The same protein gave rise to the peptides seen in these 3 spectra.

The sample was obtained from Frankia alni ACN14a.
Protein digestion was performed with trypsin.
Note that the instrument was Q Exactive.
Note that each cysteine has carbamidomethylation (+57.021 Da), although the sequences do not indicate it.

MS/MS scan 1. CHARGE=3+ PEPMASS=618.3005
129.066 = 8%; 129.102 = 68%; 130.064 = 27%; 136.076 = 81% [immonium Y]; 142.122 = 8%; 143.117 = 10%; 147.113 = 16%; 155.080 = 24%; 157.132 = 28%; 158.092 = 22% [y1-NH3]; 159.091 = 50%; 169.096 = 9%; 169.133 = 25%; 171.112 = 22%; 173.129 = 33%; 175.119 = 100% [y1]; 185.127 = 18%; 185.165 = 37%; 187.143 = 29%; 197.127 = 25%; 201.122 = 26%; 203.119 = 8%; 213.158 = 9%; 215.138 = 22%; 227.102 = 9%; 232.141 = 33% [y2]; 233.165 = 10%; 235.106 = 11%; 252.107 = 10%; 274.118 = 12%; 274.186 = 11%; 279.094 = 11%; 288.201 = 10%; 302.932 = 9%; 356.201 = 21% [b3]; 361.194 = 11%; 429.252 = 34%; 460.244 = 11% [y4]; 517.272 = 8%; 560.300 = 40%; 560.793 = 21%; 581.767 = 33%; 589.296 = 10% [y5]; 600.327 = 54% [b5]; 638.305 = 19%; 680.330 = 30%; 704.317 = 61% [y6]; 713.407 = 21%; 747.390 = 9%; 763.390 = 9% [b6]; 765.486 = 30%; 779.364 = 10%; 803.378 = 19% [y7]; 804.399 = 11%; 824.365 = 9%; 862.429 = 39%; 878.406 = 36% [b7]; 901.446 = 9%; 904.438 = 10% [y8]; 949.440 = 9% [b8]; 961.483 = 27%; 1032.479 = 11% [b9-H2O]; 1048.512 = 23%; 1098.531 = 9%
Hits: {"RQAPFYDATVDEIDGR": "almost certain, 99%"}

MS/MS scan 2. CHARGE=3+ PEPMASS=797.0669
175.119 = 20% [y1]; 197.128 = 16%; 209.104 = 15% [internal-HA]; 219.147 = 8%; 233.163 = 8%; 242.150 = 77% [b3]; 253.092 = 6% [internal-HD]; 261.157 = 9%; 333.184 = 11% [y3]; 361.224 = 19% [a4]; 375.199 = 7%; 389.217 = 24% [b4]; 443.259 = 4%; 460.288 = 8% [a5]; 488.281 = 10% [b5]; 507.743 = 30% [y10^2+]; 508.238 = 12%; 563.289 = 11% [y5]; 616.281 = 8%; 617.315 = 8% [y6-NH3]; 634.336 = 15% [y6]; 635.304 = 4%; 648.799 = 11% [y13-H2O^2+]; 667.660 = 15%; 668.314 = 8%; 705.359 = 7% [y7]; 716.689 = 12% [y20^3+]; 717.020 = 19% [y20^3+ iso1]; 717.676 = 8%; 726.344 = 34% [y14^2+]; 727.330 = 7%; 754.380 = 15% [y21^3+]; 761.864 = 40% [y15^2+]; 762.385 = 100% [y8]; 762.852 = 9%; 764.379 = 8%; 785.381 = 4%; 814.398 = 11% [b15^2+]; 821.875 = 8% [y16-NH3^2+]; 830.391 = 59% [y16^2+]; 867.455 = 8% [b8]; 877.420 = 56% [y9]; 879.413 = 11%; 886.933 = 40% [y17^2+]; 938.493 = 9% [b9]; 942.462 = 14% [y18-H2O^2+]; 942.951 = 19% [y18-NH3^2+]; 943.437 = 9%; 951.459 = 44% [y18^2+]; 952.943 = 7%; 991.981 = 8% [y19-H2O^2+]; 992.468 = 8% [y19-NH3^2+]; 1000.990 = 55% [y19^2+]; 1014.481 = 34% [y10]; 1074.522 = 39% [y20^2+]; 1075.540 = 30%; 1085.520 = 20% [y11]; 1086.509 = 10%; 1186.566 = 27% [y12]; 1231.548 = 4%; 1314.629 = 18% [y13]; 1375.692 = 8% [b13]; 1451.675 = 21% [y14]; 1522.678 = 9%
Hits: {"GALFVELHAHQTAHDGAAMVASR": "almost certain, 99%"}

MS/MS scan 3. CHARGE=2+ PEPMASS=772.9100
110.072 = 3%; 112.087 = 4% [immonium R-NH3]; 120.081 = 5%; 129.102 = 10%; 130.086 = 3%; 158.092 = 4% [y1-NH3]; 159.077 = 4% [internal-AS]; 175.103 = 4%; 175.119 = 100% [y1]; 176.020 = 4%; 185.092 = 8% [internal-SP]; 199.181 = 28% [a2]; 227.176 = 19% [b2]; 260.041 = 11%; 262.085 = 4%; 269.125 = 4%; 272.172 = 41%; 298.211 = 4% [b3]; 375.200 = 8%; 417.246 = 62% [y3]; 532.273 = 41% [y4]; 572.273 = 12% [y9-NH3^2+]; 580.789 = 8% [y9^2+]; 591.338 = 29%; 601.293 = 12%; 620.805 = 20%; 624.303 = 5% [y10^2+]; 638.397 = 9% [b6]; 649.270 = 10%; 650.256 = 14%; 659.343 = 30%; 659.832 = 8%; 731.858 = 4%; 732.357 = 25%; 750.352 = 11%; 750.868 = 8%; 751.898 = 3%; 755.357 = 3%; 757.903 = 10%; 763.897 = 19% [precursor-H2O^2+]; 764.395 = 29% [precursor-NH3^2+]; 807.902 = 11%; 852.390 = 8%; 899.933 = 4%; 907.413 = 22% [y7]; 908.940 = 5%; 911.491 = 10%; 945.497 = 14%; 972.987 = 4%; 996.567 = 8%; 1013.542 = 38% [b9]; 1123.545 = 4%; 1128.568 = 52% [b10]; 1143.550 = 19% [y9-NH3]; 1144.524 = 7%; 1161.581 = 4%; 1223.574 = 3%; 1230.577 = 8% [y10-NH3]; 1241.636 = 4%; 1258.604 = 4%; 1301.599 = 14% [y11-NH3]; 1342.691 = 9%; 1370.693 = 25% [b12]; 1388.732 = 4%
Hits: {"LIASPRPYDDIER": "almost certain, 99%"}

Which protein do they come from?
8-amino-7-oxononanoate synthase (FRAAL5974, Q0RD74).

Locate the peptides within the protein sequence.
RQAPFYDATVDEIDGR (280-295), LIASPRPYDDIER (341-353), GALFVELHAHQTAHDGAAMVASR (385-407).

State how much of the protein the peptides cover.
The protein has 675 residues and they cover 52 of them (8%).